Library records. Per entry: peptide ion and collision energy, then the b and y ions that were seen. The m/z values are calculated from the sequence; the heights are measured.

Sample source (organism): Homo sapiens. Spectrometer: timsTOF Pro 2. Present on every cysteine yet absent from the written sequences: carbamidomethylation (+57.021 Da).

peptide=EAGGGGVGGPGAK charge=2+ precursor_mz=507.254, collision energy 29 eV
201.087	136	b(2)+
372.151	225	b(5)+
372.224	372	y(4)+
429.173	160	b(6)+
429.246	239	y(5)+
486.267	999	y(6)+
585.336	223	y(7)+
642.357	377	y(8)+
699.378	263	y(9)+
756.400	147	y(10)+
813.421	562	y(11)+
884.458	174	y(12)+

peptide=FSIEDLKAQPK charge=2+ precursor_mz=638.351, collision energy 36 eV
235.108	461	b(2)+
244.166	652	y(2)+
348.192	263	b(3)+
443.261	508	y(4)+
571.356	293	y(5)+
592.261	257	b(5)+
684.440	389	y(6)+
705.345	437	b(6)+
799.467	515	y(7)+
833.440	347	b(7)+
904.477	180	b(8)+
928.510	999	y(8)+
1032.536	407	b(9)+
1041.594	347	y(9)+
1128.626	281	y(10)+

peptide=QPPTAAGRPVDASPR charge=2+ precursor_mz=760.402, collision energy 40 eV
430.241	999	y(4)+
741.389	859	y(7)+
1090.564	492	b(11)+
1248.633	788	b(13)+
1294.686	703	y(13)+

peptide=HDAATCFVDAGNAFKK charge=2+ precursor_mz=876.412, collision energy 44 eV
395.167	999	b(4)+
422.276	310	y(3)+
493.313	231	y(4)+
496.215	320	b(5)+
656.246	300	b(6)+
664.378	167	y(6)+
735.415	507	y(7)+
803.314	266	b(7)+
850.442	409	y(8)+
949.510	350	y(9)+
1017.409	310	b(9)+
1088.447	103	b(10)+
1096.579	280	y(10)+
1256.609	172	y(11)+
1259.511	404	b(12)+
1330.548	153	b(13)+
1357.657	492	y(12)+

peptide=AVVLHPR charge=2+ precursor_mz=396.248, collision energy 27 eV
270.181	552	b(3)+
272.172	574	y(2)+
383.265	287	b(4)+
409.231	491	y(3)+
520.324	320	b(5)+
522.315	591	y(4)+
621.383	999	y(5)+
720.452	326	y(6)+